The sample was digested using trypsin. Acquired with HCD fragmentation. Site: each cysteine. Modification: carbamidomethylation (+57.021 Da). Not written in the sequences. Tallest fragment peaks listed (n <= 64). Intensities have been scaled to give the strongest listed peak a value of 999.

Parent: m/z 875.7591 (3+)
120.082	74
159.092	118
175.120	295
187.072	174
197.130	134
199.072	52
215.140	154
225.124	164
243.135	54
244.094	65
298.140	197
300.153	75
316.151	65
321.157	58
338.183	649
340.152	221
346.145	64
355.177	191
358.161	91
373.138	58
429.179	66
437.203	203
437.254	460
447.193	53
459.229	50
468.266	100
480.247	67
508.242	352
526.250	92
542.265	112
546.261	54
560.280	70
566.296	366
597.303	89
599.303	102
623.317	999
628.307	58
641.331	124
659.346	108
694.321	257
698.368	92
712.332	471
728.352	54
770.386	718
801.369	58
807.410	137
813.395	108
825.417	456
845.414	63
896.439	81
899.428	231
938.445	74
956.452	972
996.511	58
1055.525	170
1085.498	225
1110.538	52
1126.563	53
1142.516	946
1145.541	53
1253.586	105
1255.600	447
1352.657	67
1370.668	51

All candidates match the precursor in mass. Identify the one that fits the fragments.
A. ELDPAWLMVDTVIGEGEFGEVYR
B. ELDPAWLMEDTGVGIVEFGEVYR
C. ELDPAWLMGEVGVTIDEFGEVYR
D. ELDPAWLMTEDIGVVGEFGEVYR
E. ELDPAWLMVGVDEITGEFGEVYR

It's A: ELDPAWLMVDTVIGEGEFGEVYR. Matched fragment ions of the b and y series: 19 for A, 14 for B, 14 for C, 14 for D and 14 for E.

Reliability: confident, 99%
Peak assignments: 623.317 = y5+, 956.452 = b8+, 1142.516 = y10+, 770.386 = y6+, 338.183 = y2+, 712.332 = b6+, 437.254 = y3+, 825.417 = b7+, 1255.600 = y11+, 566.296 = y4+, 508.242 = b5-H2O+, 175.120 = y1+, 694.321 = b6-H2O+, 899.428 = y7+, 1085.498 = y9+, 340.152 = b3-H2O+, 437.203 = b4-H2O+, 298.140 = internal VDT-H2O, 355.177 = internal PAW, 187.072 = internal GE, 1055.525 = b9+, 225.124 = b2-H2O+, 215.140 = a2+, 807.410 = b7-H2O+, 159.092 = imm(W), 1253.586 = b11-H2O+, 599.303 = internal PAWLM, 468.266 = internal PAWL, 526.250 = b5+, 698.368 = internal PAWLMV, 358.161 = b3+, 938.445 = b8-H2O+, 120.082 = imm(F), 1352.657 = b12-H2O+, 316.151 = internal VDT, 244.094 = internal GEG, 346.145 = internal MVD, 628.307 = y11++, 321.157 = y2-NH3+, 373.138 = internal GEGE, 243.135 = b2+, 447.193 = internal MVDT, 1370.668 = b12+, 459.229 = internal LMVD